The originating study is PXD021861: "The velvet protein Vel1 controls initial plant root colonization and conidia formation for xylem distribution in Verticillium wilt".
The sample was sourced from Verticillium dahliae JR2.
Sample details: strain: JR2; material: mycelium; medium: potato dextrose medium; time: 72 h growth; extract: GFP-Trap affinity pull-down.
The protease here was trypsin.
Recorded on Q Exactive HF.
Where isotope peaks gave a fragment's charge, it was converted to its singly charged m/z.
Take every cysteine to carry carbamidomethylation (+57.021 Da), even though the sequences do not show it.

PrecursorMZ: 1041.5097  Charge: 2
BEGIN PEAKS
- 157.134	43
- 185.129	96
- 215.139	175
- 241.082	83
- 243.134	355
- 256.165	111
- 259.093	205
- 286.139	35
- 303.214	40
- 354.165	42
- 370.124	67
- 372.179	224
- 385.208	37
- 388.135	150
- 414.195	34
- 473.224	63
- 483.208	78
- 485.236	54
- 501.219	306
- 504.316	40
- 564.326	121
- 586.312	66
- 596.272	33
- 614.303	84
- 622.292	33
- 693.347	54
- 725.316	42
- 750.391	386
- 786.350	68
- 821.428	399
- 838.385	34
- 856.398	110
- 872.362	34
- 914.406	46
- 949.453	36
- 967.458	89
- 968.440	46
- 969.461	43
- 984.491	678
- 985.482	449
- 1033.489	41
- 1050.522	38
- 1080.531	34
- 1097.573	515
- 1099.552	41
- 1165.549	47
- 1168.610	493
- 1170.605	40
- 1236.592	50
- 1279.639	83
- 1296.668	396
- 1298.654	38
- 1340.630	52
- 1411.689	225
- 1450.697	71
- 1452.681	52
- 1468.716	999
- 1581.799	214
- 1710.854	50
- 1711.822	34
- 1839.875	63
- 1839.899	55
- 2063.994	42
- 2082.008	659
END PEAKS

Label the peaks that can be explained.
157.134 int(AI-CO), 185.129 int(AI), 215.139 a2, 241.082 int(EE-H2O), 243.134 b2, 259.093 int(EE), 286.139 int(LGD), 303.214 y2, 354.165 b3-H2O, 370.124 int(EEE-H2O), 372.179 b3, 388.135 int(EEE), 414.195 int(LGDQ), 473.224 a4, 483.208 b4-H2O, 501.219 b4, 564.326 y4, 586.312 a5, 614.303 b5, 750.391 y6, 786.350 b7, 821.428 y7, 914.406 b8, 967.458 y8-NH3, 984.491 y8, 1080.531 b10-H2O, 1097.573 y9, 1168.610 y10, 1279.639 y11-NH3, 1296.668 y11, 1411.689 y12, 1450.697 y13-H2O, 1468.716 y13, 1581.799 y14, 1710.854 y15, 1839.899 y16, 2082.008 prec

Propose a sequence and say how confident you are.
IEEELGDQAIYAGENFRK
Certainty: confident

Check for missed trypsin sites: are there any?
Count: 1. Location: after R17.

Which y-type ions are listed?
y2, y4, y6, y7, y8, y9, y10, y11, y12, y13, y14, y15 and y16.

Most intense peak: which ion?
It is y13 at m/z 1468.716: the last 13 residues (GDQAIYAGENFRK), charge 1+.

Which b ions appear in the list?
b2, b3, b4, b5, b7 and b8.